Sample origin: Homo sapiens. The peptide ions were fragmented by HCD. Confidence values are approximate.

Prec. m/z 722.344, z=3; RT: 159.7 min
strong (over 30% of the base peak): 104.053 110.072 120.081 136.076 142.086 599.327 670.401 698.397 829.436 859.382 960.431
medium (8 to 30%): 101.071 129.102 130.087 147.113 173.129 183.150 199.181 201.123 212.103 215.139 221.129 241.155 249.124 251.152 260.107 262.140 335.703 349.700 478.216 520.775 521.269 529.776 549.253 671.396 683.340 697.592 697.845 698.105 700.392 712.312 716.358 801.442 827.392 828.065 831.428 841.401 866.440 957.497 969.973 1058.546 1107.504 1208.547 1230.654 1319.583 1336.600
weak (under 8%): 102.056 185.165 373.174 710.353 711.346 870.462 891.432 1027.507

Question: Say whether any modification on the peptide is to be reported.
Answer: No, nothing to report.

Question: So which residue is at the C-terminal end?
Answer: Lysine [K].

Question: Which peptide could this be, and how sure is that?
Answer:
1. LRAGSNVMQTFTFYASEDK, probability 90%

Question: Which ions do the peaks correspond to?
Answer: b7 = 698.397, imm(F) = 120.081, b6 = 599.327, imm(M) = 104.053, b8 = 829.436, imm(Y) = 136.076, y8 = 960.431, y7 = 859.382, a7 = 670.401, y6 = 712.312, y5 = 549.253, y1 = 147.113, y10 = 1208.547, y1-H2O = 129.102, y9 = 1107.504, y4 = 478.216, imm(Q) = 101.071, b9 = 957.497, y1-NH3 = 130.087, internal-TF-CO = 221.129, y2 = 262.140, a8 = 801.442, y11 = 1336.600, b10-H2O²⁺ = 520.775, internal-MQ = 260.107, internal-TF = 249.124, b10 = 1058.546, b10-NH3²⁺ = 521.269, b10²⁺ = 529.776, b7²⁺ = 349.700, y11-NH3 = 1319.583, y3-H2O = 373.174, imm(E) = 102.056

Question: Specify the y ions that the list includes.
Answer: y1, y2, y4, y5, y6, y7, y8, y9, y10 and y11.